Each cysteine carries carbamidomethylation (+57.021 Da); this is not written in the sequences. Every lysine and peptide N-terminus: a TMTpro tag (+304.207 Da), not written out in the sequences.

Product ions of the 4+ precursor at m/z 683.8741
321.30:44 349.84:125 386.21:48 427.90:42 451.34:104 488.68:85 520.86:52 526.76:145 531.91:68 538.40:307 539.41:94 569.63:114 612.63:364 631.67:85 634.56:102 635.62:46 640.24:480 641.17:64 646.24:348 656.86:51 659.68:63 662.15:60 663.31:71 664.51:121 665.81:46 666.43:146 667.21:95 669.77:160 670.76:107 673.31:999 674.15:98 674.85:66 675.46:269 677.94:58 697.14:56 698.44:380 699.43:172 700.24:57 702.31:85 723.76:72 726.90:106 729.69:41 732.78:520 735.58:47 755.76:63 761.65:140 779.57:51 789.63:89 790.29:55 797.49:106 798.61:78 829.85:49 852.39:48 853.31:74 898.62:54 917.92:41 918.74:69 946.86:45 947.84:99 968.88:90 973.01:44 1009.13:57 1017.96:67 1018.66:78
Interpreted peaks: y1 (451.34); y2 (538.40); y3 (698.44); y3++ (349.84); y4 (797.49); y5 (898.62); b8+++ (488.68); b9++ (789.63); b9+++ (526.76); b11+++ (612.63); b12++ (968.88); b12+++ (646.24); b14+++ (732.78); b15+++ (761.65); y4-H2O (779.57); y2 M+1 (539.41); y3 M+1 (699.43)
Call: SHLETGTKDQETVCSK (0.99)
Mods: only the fixed ones; Calculated mass: 2731.4632 Da; Matched intensity: 39%; Backbone bonds with an ion: 7 of 15; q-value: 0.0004; Protein: Transient receptor potential cation channel subfamily M member 7 (TRPM7, Q96QT4); Location: 1413-1428; Precursor neutral mass: 2731.467 Da; Residues whose order the peaks leave open: S1-K8, Q10-E11

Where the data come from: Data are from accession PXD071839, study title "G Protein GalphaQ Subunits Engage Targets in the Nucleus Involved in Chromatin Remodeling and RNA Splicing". Taxonomy: Homo sapiens. Proximity labeling screen to identify signaling partners of the G protein alpha subunit Galphaq in HEK293A cells using TurboID fused to wild-type or constitutively active (Q209L) Galphaq, with a plasma membrane-targeted TurboID-CaaX as a non-specific control, each in triplicate. Biotinylated proteins were captured by streptavidin and quantified by TMT10plex multiplexed LC-MS/MS. Biotin labeling (500 µM, 1 h), streptavidin pulldown, on-bead trypsin digestion, TMT10plex labeling, high-pH reversed-phase fractionation into 8 fractions; nano-LC C18 on Orbitrap Fusion with multinotch SPS-MS3; Proteome Discoverer 2.4. Sample conditions: strain: HEK293A; material: cells; extract: streptavidin pulldown of biotinylated proteins; multiplexed conditions: Galphaq(Q209L)-TurboID, Galphaq(wild type)-TurboID, TurboID-CaaX control. Proteins were digested with trypsin. MS2 spectra: CID, acquired on Orbitrap Fusion. Fragment masses are of low resolution, good to about 0.5 m/z.